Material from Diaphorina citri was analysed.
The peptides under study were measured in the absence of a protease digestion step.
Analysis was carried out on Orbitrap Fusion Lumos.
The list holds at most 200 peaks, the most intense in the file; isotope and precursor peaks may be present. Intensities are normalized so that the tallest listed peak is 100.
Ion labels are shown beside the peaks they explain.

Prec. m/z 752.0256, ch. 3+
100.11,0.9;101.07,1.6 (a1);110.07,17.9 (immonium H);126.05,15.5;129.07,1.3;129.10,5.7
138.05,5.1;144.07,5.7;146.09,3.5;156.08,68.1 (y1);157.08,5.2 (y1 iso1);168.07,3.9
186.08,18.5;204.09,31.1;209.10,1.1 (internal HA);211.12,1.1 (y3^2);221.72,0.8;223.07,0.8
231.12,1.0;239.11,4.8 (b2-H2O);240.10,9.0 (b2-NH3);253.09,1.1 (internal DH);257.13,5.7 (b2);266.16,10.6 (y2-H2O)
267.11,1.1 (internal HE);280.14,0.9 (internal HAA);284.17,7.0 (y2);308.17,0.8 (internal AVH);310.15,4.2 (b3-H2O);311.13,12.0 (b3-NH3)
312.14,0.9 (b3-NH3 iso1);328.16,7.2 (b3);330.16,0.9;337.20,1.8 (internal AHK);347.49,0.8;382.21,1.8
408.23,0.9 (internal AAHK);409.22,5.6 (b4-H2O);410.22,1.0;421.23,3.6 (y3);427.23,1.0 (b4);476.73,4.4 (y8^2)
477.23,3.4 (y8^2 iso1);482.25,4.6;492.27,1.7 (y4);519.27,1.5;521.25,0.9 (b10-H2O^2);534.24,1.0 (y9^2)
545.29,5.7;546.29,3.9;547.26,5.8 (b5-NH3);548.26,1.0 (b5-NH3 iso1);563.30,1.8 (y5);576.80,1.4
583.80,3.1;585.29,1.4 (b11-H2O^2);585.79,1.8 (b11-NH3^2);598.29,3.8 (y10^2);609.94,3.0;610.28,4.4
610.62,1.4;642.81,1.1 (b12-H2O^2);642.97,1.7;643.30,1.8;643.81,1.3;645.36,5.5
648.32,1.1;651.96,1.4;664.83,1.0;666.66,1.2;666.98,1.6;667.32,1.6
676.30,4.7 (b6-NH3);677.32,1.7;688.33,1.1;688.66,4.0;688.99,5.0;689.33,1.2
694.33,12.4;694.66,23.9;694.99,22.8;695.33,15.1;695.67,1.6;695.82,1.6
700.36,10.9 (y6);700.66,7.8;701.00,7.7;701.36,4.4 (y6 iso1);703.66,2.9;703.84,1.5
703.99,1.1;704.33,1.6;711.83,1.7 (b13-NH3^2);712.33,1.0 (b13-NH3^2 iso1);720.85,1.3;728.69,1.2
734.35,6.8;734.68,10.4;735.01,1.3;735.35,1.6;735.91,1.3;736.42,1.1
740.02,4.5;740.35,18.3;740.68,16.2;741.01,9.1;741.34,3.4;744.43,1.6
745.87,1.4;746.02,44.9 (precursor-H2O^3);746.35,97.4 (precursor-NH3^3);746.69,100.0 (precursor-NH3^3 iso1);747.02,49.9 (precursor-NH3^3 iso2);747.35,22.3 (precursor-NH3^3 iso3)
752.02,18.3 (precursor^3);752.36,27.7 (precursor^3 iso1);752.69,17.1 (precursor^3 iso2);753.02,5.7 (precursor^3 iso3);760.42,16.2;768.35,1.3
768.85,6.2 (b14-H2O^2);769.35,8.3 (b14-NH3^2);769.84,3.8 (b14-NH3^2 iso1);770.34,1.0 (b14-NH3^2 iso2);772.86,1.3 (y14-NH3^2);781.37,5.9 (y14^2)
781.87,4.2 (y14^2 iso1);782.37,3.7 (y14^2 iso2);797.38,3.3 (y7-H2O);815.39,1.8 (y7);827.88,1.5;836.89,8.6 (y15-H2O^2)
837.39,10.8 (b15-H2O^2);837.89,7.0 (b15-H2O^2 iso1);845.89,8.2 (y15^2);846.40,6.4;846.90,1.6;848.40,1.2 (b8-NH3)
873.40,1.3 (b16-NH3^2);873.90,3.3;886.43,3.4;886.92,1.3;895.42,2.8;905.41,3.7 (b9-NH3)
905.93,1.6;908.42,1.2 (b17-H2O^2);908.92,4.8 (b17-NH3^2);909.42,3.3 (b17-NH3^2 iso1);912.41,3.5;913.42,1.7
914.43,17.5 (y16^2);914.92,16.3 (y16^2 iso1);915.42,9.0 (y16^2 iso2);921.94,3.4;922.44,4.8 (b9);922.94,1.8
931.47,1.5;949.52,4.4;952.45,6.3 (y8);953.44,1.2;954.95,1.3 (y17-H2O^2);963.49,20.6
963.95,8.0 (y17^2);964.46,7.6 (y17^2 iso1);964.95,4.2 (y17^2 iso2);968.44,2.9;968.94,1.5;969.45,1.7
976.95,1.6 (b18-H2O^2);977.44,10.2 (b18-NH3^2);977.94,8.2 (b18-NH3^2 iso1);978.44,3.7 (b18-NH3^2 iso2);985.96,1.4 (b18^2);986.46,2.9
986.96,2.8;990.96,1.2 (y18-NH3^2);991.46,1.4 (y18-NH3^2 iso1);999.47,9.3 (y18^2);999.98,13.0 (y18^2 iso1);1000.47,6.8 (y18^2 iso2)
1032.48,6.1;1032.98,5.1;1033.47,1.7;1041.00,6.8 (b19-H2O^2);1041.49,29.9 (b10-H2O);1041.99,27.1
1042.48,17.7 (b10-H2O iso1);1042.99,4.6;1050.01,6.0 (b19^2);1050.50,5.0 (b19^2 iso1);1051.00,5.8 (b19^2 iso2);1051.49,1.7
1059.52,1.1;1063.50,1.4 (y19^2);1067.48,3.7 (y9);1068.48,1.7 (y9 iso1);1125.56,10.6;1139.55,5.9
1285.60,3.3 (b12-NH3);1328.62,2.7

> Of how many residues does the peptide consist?
The peptide is 20 residues long.

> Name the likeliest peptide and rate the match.
QQAVHEATGHKDHDHAAHKH (99%)

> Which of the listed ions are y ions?
y1, y2, y3, y4, y5, y6, y7, y8, y9, y10, y14, y15, y16, y17, y18 and y19.

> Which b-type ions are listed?
b2, b3, b4, b9, b18 and b19.